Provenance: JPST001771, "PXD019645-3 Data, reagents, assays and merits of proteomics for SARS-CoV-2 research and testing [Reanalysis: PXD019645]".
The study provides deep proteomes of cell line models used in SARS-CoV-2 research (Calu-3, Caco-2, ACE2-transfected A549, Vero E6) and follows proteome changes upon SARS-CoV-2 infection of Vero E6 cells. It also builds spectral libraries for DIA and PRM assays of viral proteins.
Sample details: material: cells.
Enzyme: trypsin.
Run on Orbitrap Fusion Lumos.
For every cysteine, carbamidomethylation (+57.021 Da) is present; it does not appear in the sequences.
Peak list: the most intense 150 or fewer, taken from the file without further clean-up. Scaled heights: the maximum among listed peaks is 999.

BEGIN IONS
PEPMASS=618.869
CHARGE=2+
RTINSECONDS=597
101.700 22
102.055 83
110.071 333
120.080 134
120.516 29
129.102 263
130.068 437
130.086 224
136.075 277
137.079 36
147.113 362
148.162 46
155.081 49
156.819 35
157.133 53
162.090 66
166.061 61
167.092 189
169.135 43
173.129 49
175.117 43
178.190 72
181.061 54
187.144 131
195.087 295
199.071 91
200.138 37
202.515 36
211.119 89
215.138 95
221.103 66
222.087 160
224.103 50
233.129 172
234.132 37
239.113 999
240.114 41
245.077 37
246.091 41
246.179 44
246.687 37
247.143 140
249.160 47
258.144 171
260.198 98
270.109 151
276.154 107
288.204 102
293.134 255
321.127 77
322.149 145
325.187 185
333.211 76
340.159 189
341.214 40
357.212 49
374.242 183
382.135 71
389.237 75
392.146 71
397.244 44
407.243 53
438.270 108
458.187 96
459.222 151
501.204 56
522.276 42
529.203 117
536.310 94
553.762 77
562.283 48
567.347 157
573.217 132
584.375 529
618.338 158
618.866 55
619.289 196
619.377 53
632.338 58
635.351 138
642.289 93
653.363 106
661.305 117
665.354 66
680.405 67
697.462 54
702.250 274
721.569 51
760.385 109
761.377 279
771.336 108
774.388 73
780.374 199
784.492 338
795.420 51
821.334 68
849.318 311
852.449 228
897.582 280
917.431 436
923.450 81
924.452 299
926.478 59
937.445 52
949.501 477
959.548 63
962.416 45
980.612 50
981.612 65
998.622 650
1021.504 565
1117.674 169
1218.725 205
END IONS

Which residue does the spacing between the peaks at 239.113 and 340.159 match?
The residue mass of threonine (T) is 101.048, which matches the gap of 101.046.

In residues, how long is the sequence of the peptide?
The peptide is 11 residues long.

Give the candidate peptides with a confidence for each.
THTISLPINLK
Conf.: 99%
Other possibilities: none close

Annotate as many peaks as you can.
110.071 is imm H, 129.102 is y1-H2O+, 130.086 is y1-NH3+, 147.113 is y1+, 211.119 is a2+, 221.103 is b2-H2O+, 239.113 is b2+, 240.114 is b2+ isotope, 260.198 is y2+, 322.149 is b3-H2O+, 325.187 is int. PIN, 340.159 is b3+, 357.212 is y3-NH3+, 374.242 is y3+, 438.270 is int. LPIN, 567.347 is y5-NH3+, 584.375 is y5+, 618.866 is precursor++, 635.351 is b6-H2O+, 653.363 is b6+, 697.462 is y6+, 784.492 is y7+, 897.582 is y8+, 980.612 is y9-H2O+, 998.622 is y9+, 1117.674 is y10-H2O+

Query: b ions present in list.
b2, b3 and b6.